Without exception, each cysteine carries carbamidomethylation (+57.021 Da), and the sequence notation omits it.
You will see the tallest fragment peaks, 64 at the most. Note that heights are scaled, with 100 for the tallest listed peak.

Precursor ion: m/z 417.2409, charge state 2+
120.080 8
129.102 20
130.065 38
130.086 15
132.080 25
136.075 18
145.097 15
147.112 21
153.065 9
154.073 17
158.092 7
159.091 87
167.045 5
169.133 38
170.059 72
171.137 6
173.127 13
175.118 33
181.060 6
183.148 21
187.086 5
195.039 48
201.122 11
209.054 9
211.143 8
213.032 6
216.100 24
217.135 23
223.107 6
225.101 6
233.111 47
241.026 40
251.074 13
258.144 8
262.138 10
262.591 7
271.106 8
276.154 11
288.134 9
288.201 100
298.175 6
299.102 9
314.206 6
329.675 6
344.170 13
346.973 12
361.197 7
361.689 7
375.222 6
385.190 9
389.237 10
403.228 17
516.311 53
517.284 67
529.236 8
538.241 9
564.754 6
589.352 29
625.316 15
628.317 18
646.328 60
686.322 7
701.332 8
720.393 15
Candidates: {"LMSLLEK": 0.90}
Modifications: none
Calculated monoisotopic mass: 832.4728 Da
Precursor mass error: -6.7 ppm
Share of listed intensity explained: 12%
Bond coverage: 5 of 6
Protein's organism: Mus musculus
Measured neutral mass: 832.467 Da
Order not shown by the fragments: S3-L4
Marked peaks: 147.112 y_1 +K; 276.154 y_2 +E; 389.237 y_3 +L; 589.352 y_5 +SL; 720.393 y_6 +M; 129.102 y_1-18; 130.086 y_1-17; 258.144 y_2-18; 217.135 a_2

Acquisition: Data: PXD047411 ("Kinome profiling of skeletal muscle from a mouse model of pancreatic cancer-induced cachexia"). organism=Mus musculus. The study examines how pancreatic cancer-induced cachexia changes the active kinome of skeletal muscle. Mice received orthotopic pancreatic cancer cells or a sham surgery. Quadriceps muscle was collected when tumour-bearing mice showed cachexia and was profiled by kinase inhibitor bead enrichment and LC-MS/MS. Sample details: strain: C57BL/6J; material: quadriceps muscle; extract: multiplexed kinase inhibitor bead enrichment. Digestion was done with trypsin. Which instrument and fragmentation? Q Exactive HF and HCD.